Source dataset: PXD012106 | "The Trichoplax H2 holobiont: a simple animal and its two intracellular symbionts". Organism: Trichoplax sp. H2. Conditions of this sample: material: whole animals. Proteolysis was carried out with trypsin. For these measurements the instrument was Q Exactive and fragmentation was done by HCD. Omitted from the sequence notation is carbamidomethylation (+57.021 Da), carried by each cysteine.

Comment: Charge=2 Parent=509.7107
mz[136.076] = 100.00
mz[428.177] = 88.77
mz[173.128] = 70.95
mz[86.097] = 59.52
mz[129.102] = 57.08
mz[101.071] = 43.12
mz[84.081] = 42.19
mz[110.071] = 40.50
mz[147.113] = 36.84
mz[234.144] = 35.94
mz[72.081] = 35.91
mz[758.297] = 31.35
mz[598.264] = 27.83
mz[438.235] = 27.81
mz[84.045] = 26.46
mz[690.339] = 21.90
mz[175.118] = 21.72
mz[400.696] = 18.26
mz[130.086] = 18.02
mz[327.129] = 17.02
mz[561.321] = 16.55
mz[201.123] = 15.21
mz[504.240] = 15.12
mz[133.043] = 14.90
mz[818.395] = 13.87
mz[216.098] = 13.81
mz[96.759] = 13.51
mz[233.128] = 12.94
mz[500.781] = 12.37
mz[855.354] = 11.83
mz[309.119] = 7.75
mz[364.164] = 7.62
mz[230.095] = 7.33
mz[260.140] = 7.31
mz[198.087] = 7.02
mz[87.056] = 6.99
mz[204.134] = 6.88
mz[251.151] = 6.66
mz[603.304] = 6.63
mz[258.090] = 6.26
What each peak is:
immonium K-NH3	84.081
y1-H2O+	129.102
y1-NH3+	130.086
immonium C(cam)	133.043
immonium Y	136.076
y1+	147.113
y2+	204.134
a2+	233.128
y3+	364.164
y7++	428.177
y5+	598.264
y6+	758.297
y7+	855.354
Putative IDs:
* YPCSFCGK	99%
Error: +2.0 ppm; Cleavages seen: 6 of 7; From protein: Ribosomal protein L37a (TRIADDRAFT_35714, B3RT83); Order not shown by the fragments: S4-F5